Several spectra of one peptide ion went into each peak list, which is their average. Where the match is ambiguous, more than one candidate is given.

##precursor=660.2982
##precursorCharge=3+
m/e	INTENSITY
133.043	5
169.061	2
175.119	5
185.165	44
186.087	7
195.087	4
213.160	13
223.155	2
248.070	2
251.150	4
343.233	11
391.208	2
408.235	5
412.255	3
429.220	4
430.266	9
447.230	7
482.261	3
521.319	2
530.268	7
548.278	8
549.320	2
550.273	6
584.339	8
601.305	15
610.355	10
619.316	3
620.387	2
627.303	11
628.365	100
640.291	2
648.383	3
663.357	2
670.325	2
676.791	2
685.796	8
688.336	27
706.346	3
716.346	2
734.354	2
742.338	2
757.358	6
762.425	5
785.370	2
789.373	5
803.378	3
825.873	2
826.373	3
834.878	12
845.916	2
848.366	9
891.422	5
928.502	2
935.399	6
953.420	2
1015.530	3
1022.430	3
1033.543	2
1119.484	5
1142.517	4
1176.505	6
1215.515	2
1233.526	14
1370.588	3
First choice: VLGQLHGGPSSC[Carbamidomethyl]S[Phospho]ATGTNR
Confidence: favoured
Alternative assignments: VLGQLHGGPSSC[Carbamidomethyl]SAT[Phospho]GTNR - outside chance; VLGQLHGGPS[Phospho]SC[Carbamidomethyl]SATGTNR - outside chance
Positional isomers that this scan does not fully resolve.
Marked peaks for the first candidate: 133.04 is immonium C(cam); 175.12 is y1; 185.17 is a2; 186.09 is internal GQ; 195.09 is internal HG; 213.16 is b2; 223.16 is internal LH-CO; 248.07 is internal SC[Carbamidomethyl]; 251.15 is internal LH; 412.26 is internal LGQL; 429.22 is y4-H2O; 447.23 is y4; 530.27 is y5-H2O; 548.28 is y5; 601.31 is y6-H2O; 619.32 is y6; 620.39 is a6; 648.38 is b6; 685.80 is y14-H3PO4²⁺; 688.34 is y7-H3PO4; 742.34 is y15-H3PO4²⁺; 762.43 is b8; 834.88 is y17-H3PO4²⁺; 848.37 is y8-H3PO4; 891.42 is y18-H3PO4²⁺; 928.50 is b10-H2O; 935.40 is y9-H3PO4; 1015.53 is b11-H2O; 1022.43 is y10-H3PO4; 1033.54 is b11; 1119.48 is y11-H3PO4; 1233.53 is y13-H3PO4; 1370.59 is y14-H3PO4

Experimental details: The sample derives from Escherichia coli. Fragmentation used: HCD.